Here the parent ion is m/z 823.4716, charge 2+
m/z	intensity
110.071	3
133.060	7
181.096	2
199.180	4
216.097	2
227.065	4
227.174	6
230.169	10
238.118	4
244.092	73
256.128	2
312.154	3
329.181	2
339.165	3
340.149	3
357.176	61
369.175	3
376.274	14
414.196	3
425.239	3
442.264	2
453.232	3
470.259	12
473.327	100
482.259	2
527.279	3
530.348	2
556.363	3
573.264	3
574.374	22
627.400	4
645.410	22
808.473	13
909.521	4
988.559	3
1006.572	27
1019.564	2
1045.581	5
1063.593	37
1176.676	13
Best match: DQLLLGPTYATPK[+229.1629]
Match probability: 99%
Modifications: a TMT 6/10/11-plex tag on K13; Formula: C73[13C]4H125N16[15N]O22; Protein: Trifunctional enzyme subunit beta, mitochondrial (HADHB, A0ABI7XL76)
Peak identities:
y1	376.27
y2	473.33
y3	574.37
y4	645.41
y5	808.47
y6	909.52
y7	1006.57
y8	1063.59
y9	1176.68
b2	244.09
b3	357.18
b4	470.26
y3-H2O	556.36
y4-H2O	627.40
y7-H2O	988.56
y8-H2O	1045.58
b2-NH3	227.07
b3-H2O	339.17
b3-NH3	340.15
b4-NH3	453.23
a2	216.10
a3	329.18
a4	442.26
internal LL-CO	199.18
internal LL	227.17
internal GPT-H2O	238.12
internal GPT	256.13
intact tag	230.17

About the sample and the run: The material is from Felis catus. Recorded for this sample: material: kidney cortex. For digestion, trypsin was used. Which instrument? Orbitrap Fusion Lumos.